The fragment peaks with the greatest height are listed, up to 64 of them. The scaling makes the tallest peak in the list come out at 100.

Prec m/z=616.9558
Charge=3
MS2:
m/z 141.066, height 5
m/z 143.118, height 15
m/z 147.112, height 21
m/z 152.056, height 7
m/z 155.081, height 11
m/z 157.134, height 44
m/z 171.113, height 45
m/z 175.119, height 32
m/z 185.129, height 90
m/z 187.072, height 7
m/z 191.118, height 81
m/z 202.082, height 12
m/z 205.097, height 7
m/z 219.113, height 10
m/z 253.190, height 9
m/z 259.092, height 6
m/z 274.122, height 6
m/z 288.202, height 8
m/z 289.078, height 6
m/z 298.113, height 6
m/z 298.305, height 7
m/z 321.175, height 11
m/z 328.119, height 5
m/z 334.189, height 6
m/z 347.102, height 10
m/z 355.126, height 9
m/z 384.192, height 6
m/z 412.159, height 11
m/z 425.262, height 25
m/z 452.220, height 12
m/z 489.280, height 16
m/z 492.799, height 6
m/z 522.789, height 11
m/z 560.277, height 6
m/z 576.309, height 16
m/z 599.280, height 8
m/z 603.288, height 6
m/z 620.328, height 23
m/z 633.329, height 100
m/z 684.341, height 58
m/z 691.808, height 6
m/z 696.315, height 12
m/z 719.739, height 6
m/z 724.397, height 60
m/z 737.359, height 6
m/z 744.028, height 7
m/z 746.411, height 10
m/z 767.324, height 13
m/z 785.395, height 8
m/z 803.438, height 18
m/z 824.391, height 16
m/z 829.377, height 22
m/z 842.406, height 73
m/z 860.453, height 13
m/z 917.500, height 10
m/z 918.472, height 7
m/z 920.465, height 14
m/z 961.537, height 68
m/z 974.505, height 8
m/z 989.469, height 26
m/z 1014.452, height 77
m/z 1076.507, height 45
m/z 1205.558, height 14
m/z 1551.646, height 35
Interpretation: IAIC[Carbamidomethyl]GEESFGTGSDHIR
How sure: 99%
Calculated monoisotopic mass: 1847.8472 Da
Intensity explained: 38%
Backbone bonds with an ion: 12 of 16
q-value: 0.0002
Protein's organism: Caenorhabditis elegans
Observed mass: 1847.846 Da
Labelled peaks:
mz,ion
185.129,b2
842.406,y8
684.341,y6
1076.507,y10
157.134,a2
1551.646,y14
175.119,y1
989.469,y9
425.262,y3
824.391,y8-H2O
1205.558,y11
767.324,y14-H2O++
696.315,y13++
347.102,internal C[Carbamidomethyl]GE
288.202,y2
785.395,y7
603.288,y11++
384.192,y7-H2O++

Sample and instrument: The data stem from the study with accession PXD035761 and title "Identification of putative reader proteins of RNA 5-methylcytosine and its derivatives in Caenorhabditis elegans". This sample is of Caenorhabditis elegans origin. Sample conditions: material: whole worm lysate, RNA bait pulldown; time: gravid adult; medium: NGM plates with E. coli HB101. The digest was prepared with trypsin. Instrument for these spectra: Q Exactive. Charge deconvolution was applied to those fragments whose charge was readable.